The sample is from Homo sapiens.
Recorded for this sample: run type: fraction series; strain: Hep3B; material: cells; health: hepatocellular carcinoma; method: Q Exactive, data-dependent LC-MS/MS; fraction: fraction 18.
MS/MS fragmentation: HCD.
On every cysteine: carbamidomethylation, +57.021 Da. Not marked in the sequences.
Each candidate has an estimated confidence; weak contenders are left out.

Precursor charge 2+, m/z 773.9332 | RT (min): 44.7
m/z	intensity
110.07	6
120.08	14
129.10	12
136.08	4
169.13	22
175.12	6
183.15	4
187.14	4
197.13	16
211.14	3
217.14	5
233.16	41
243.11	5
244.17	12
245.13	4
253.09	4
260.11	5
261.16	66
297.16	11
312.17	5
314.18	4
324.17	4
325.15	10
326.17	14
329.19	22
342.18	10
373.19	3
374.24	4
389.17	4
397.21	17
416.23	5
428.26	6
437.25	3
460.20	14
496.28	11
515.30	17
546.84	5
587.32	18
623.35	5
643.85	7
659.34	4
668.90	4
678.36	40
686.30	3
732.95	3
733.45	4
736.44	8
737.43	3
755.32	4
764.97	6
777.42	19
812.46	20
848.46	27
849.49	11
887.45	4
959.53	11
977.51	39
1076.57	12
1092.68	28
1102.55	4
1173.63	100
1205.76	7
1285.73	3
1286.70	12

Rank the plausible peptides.
FLLPVEAVYSVPGR
Posterior probability: 99%

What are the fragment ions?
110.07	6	none
120.08	14	Imm-F
129.10	12	none
136.08	4	Imm-Y
169.13	22	internal-PV-CO
175.12	6	y1
183.15	4	internal-LP-CO
187.14	4	none
197.13	16	internal-PV
211.14	3	internal-LP
217.14	5	none
233.16	41	a2
243.11	5	none
244.17	12	none
245.13	4	none
253.09	4	none
260.11	5	none
261.16	66	b2
297.16	11	none
312.17	5	y3-NH3
314.18	4	none
324.17	4	none
325.15	10	none
326.17	14	internal-PVE
329.19	22	y3
342.18	10	none
373.19	3	none
374.24	4	b3
389.17	4	none
397.21	17	internal-PVEA
416.23	5	y8-NH3(2+)
428.26	6	y4
437.25	3	none
460.20	14	none
496.28	11	internal-PVEAV
515.30	17	y5
546.84	5	none
587.32	18	y11(2+)
623.35	5	none
643.85	7	y12(2+)
659.34	4	internal-PVEAVY
668.90	4	none
678.36	40	y6
686.30	3	none
732.95	3	none
733.45	4	none
736.44	8	none
737.43	3	none
755.32	4	none
764.97	6	none
777.42	19	y7
812.46	20	none
848.46	27	y8
849.49	11	none
887.45	4	none
959.53	11	none
977.51	39	y9
1076.57	12	y10
1092.68	28	none
1102.55	4	none
1173.63	100	y11
1205.76	7	none
1285.73	3	none
1286.70	12	y12

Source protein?
Elongation factor Tu, mitochondrial (TUFM, P49411), residues 261 to 274.